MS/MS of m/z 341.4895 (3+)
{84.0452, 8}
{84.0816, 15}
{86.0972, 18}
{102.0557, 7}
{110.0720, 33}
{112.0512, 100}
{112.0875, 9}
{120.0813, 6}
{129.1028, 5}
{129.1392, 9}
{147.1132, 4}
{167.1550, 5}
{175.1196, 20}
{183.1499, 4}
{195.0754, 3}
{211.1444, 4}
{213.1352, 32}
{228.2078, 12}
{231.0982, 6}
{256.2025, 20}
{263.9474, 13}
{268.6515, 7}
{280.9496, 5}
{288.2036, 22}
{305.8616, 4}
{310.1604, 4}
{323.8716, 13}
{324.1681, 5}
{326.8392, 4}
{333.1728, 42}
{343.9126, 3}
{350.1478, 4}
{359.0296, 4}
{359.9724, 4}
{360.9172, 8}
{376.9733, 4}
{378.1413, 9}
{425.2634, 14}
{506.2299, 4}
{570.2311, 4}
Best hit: SGSFHSSGEK
Est. probability: 0.60
Measured neutral mass: 1021.447 Da
Marked peaks:
* 147.1132 = y1
* 333.1728 = y3
* 129.1028 = y1-H2O
* 84.0452 = E-H2O immonium
* 84.0816 = K-NH3 immonium
* 102.0557 = E immonium
* 110.0720 = H immonium
* 120.0813 = F immonium

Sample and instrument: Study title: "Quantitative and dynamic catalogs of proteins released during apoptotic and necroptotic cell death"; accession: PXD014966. The biological material was derived from Homo sapiens. The study maps proteins released by human myeloid cells undergoing TNF-induced apoptosis or necroptosis using label-free proteomics in time-course experiments. These runs are total proteomes of cells treated with vehicle, a caspase inhibitor, or TNF plus a SMAC mimetic for 1 to 7 hours. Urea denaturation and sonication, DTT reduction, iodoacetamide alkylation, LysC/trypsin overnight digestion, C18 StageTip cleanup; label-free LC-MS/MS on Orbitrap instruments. Recorded for this sample: treatment: vehicle (DMSO); time: 7 h; method: label-free. The digesting enzyme was trypsin. Precursors were fragmented using HCD.